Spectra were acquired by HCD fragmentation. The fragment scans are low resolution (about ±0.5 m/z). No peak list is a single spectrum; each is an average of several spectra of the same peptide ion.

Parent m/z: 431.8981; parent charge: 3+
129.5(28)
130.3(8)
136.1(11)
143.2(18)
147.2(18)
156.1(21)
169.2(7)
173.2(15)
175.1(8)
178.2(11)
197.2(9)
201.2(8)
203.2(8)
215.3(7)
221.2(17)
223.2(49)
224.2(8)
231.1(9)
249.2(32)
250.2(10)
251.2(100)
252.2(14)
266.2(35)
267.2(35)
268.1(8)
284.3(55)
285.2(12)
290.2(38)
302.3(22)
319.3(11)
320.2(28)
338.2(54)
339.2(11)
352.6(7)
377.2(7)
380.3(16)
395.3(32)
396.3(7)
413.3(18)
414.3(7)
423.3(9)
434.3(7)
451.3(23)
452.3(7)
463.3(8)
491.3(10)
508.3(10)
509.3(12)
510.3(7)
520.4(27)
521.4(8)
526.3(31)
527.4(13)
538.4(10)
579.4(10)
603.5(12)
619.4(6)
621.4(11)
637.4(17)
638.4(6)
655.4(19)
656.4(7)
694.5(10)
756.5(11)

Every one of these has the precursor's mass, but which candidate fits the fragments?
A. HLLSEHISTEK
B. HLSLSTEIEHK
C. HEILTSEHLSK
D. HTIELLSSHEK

Option: B; peptide: HLSLSTEIEHK.

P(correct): 99%
Assigned peaks:
  147.2 y1
  223.2 a2
  251.2 b2
  266.2 y2-H2O
  284.3 y2
  320.2 b6++ or b3-H2O
  338.2 b3
  395.3 y3-H2O
  413.3 y3
  414.3 y3 isotope
  423.3 a4
  451.3 b4
  452.3 b4 isotope
  508.3 y4-H2O
  509.3 y4-NH3
  520.4 b5-H2O
  521.4 b5-H2O isotope
  526.3 y4
  527.4 y4 isotope
  538.4 b5
  621.4 b6-H2O
  655.4 y5
  656.4 y5 isotope
  756.5 y6